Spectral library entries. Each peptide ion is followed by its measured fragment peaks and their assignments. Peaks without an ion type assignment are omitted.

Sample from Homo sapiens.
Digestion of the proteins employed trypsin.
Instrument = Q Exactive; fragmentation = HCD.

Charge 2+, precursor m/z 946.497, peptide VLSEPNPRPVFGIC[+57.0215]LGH
| 156.076 | 1000 | (y1)
| 173.128 | 83 | (int. LS-CO)
| 185.164 | 198 | (a2)
| 195.086 | 99 | (y2-H2O)
| 201.122 | 75 | (int. LS)
| 212.101 | 86 | (int. PN)
| 213.097 | 662 | (y2)
| 213.158 | 185 | (b2)
| 300.189 | 93 | (b3)
| 326.180 | 214 | (y3)
| 486.209 | 211 | (y4)
| 723.866 | 86 | (y13-NH3 2+)
| 732.377 | 379 | (y13 2+)
| 840.416 | 172 | (y15 2+)
| 893.476 | 80 | (b8)
| 937.980 | 107 | (parent-NH3 2+)
| 999.497 | 91 | (y9)
| 1236.662 | 76 | (b11)
| 1252.655 | 131 | (y11)
| 1378.780 | 126 | (a13)
| 1406.769 | 174 | (b13)
| 1463.748 | 222 | (y13)
| 1566.808 | 85 | (b14)
| 1567.802 | 96 | (b14 isotope)
| 1736.903 | 381 | (b16)
Conf.: 99%